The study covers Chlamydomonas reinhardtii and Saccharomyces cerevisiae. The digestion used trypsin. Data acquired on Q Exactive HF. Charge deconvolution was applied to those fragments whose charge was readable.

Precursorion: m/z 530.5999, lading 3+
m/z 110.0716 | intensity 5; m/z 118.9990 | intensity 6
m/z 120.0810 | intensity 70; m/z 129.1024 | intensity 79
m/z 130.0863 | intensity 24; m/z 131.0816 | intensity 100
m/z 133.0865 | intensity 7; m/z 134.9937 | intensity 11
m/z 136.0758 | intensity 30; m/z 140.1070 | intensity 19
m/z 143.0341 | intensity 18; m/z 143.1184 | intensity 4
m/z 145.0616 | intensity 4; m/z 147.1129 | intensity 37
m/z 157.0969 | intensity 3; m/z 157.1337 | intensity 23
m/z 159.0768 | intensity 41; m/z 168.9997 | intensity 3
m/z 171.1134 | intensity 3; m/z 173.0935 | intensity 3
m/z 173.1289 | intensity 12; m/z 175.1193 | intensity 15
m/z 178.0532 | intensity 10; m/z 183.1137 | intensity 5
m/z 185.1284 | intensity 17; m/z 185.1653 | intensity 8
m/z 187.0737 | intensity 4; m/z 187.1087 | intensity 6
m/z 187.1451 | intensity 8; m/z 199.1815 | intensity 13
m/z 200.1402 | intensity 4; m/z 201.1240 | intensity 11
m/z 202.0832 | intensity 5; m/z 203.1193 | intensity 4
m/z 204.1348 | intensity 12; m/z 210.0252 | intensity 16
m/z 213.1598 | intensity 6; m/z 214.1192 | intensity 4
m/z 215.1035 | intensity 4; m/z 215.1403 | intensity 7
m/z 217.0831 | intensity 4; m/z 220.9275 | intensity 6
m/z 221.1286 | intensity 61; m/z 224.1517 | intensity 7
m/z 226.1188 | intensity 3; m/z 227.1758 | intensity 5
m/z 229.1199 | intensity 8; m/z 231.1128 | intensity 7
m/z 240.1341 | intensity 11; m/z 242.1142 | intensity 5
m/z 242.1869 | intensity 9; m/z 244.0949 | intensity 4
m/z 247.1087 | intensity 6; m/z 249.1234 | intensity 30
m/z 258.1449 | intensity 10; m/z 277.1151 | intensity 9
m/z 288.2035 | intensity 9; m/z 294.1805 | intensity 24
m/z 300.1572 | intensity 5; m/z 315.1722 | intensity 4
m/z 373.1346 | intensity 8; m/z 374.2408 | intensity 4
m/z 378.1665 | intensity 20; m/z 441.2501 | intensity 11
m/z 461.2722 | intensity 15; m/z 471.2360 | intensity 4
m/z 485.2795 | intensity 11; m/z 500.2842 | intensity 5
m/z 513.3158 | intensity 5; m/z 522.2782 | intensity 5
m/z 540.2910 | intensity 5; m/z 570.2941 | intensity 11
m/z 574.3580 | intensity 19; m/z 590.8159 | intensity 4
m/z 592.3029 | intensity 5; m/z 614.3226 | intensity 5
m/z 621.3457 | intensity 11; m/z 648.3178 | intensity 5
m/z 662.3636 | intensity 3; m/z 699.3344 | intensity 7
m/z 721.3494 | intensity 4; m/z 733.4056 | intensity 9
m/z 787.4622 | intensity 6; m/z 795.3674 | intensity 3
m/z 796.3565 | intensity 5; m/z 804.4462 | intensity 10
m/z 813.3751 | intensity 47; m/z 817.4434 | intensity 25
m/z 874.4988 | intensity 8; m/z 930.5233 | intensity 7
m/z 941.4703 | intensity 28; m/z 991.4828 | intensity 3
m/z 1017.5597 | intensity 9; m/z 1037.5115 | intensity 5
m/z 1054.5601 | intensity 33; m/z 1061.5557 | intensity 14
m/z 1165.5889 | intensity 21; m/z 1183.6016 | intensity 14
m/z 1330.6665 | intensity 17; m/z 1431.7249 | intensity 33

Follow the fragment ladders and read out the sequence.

The precursor m/z of 530.5999 at charge 3+ translates to a neutral mass of 1588.778 Da.

y series, C-terminal end first, starting from the mass of water plus a proton (19.018):
y1 147.1129: +128.0951 = K
y2 294.1805: +147.0676 = F
y3 441.2501: +147.0696 = F
y4 570.2941: +129.0440 = E
y5 699.3344: +129.0403 = E
y6 813.3751: +114.0407 = N
y7 941.4703: +128.0952 = K
y8 1054.5601: +113.0898 = L/I
y9 1183.6016: +129.0415 = E
y10 1330.6665: +147.0649 = F
y11 1431.7249: +101.0584 = T
What remains between the final y ion and the whole peptide (MH+)? 158.06 = possibly A + S, or G + T (order not shown)

Reading, N- to C-terminus: [158.06]TFELKNEEFFK (unresolved stretches are given as masses). Read L as L or I.

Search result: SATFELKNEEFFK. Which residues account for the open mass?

158.06 = SA (calculated 158.069)
The whole peptide comes to 1588.777 Da, against 1588.778 measured.

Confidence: 99%
Ions assigned:
ion	m/z
imm F	120.08
y1-H2O+	129.10
y1-NH3+	130.09
a2+	131.08
y1+	147.11
b2+	159.08
internal-AT	173.09
y3++	221.13
internal-TF-H2O	231.11
b3-H2O+	242.11
internal-LK	242.19
internal-NE	244.09
internal-TF	249.12
y2+	294.18
internal-NEE	373.13
internal-TFE	378.17
y3+	441.25
y7++	471.24
y4+	570.29
y9++	592.30
y5+	699.33
y6-H2O+	795.37
y6-NH3+	796.36
y6+	813.38
y7+	941.47
y8+	1054.56
y9-H2O+	1165.59
y9+	1183.60
y10+	1330.67
y11+	1431.72